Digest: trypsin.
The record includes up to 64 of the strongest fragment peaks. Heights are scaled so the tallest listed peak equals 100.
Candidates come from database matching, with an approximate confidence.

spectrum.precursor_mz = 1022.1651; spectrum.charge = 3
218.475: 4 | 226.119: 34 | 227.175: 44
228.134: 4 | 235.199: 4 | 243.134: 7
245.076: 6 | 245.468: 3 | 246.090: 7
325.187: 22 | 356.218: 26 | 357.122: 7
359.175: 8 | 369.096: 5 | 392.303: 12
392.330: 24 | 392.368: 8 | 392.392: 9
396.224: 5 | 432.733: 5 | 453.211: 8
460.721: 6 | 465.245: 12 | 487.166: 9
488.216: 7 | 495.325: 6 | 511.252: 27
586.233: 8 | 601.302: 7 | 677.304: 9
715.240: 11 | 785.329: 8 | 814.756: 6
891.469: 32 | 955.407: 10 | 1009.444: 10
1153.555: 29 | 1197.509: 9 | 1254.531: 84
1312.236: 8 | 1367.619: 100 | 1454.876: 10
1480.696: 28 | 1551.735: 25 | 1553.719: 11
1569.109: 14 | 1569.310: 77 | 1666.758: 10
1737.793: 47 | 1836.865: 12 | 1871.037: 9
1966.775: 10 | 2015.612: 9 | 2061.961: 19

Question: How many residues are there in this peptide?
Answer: It contains 27 residues.

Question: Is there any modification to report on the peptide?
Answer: No reportable modification.

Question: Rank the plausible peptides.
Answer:
* LLEMNLMSAPQVADAILGNQMFSHYDR 99%

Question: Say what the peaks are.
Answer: 226.119 [internal PQ]; 227.175 [b2]; 228.134 [internal NL]; 243.134 [internal LE]; 246.090 [internal MN]; 325.187 [internal PQV]; 356.218 [b3]; 359.175 [internal MNL]; 396.224 [internal APQV]; 453.211 [y3]; 488.216 [internal LEMN]; 511.252 [internal PQVAD]; 601.302 [b5]; 677.304 [y5]; 955.407 [y7]; 1197.509 [y9]; 1254.531 [y10]; 1367.619 [y11]; 1480.696 [y12]; 1551.735 [y13]; 1666.758 [y14]; 1737.793 [y15]; 1836.865 [y16]; 2061.961 [y18]